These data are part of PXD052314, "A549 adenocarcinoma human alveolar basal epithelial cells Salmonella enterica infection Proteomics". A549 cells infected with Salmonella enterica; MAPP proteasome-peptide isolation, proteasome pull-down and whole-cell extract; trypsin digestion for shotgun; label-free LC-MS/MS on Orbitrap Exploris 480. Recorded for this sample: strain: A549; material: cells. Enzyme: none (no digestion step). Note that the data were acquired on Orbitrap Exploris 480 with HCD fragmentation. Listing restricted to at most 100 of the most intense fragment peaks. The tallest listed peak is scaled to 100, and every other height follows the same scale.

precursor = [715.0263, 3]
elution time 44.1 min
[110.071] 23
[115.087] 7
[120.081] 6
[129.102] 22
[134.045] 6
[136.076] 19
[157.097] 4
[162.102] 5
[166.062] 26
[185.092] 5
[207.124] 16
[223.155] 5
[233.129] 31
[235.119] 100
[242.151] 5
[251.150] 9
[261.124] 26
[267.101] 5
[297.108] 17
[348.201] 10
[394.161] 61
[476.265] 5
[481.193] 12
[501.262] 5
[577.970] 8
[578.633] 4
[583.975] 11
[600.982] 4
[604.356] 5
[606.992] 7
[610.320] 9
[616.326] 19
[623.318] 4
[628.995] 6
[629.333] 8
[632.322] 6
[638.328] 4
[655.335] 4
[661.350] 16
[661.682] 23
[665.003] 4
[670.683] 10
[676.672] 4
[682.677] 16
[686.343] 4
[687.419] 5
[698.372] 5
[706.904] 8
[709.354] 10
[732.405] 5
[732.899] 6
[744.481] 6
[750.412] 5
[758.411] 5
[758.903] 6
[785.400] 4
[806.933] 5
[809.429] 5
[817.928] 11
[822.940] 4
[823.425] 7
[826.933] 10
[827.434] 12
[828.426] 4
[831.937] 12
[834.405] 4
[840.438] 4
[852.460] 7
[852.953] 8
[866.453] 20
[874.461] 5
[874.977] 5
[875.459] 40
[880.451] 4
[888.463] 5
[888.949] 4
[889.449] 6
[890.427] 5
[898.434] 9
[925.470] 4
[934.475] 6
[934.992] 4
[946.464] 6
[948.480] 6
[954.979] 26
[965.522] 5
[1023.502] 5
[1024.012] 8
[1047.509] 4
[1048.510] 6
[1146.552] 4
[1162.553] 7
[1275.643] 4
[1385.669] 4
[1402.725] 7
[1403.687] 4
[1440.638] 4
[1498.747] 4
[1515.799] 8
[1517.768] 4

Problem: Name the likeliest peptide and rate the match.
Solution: PHLQKVFDRYKSYSPYD - confident

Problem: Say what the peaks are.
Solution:
- y1, 134.045
- y2, 297.108
- y3, 394.161
- y4, 481.193
- y11, 1440.638
- y13++, 834.405
- y14++, 898.434
- y15++, 954.979
- y16++, 1023.502
- y16+++, 682.677
- b2, 235.119
- b3, 348.201
- b4, 476.265
- b5, 604.356
- b8, 965.522
- b11++, 706.904
- b12++, 750.412
- b13++, 831.937
- b14++, 875.459
- y15-NH3++, 946.464
- b8-NH3, 948.480
- b11-NH3++, 698.372
- b13-H2O++, 822.940
- b13-NH3++, 823.425
- b14-H2O++, 866.453
- a2, 207.124
- parent-NH3+++, 709.354
- internal-SP-CO, 157.097
- internal-SP, 185.092
- internal-HL-CO, 223.155
- internal-PY-CO, 233.129
- internal-LQ, 242.151
- internal-HL, 251.150
- internal-PY, 261.124
- imm H, 110.071
- imm F, 120.081
- imm Y, 136.076
- y16++ isotope, 1024.012